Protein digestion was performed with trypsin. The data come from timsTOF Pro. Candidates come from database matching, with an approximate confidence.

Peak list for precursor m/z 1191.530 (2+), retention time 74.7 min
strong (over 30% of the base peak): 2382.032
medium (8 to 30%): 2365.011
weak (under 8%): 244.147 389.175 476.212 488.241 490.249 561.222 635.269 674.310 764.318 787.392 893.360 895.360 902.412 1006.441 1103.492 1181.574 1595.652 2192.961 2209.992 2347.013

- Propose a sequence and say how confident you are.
  GDPQYLLDSNSWIEEM(ox)PSER, probability 99%

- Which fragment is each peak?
  y4: 488.241
b5: 561.222
b6: 674.310
y6: 764.318
b7: 787.392
y7: 893.360
b8: 902.412
y8: 1006.441
b10: 1103.492
y13: 1595.652
y18-17: 2192.961
y18: 2209.992
prec: 2382.032

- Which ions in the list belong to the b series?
  b5, b6, b7, b8 and b10.

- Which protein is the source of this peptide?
  Complement C4 (C4, P01030), residues 1694 to 1713 (other genes whose proteins hold it: 1).